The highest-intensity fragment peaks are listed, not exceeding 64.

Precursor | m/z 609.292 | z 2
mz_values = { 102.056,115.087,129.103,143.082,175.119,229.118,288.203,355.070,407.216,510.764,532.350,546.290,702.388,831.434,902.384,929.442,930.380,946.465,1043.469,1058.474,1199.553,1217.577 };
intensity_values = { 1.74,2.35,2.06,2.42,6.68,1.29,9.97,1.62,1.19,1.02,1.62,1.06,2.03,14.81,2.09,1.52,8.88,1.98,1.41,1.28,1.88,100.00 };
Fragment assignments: y1 +R (175.12), y2 +L (288.20), y4 +EE (546.29), y5 +R (702.39), y6 +E (831.43), y7 +D (946.47), b2 +AA (143.08), b8 (930.38), b9 +L (1043.47), y6-H2O++ (407.22), y7-NH3 (929.44), y8-NH3 (1058.47), a2 (115.09), a8 (902.38), p (1217.58), immonium E (102.06)
Proposed sequence: AAEDEREELR
Chance of being right: 0.99
PTMs: none | Calculated mass: 1216.5684 Da | Matched intensity: 94% | Backbone bonds with an ion: 7 of 9 | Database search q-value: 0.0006 | Source protein: Uncharacterized protein (Tb11.02.0350, Q386N5) | Species: Trypanosoma brucei | Neutral mass: 1216.569 Da | Order not shown by the fragments: none

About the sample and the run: The biological material was derived from Trypanosoma brucei. Sample conditions: material: cells; time: bloodstream form. The proteins had been digested by trypsin. Spectra from Q Exactive. The software merged each recognised isotope cluster into one peak at charge 1.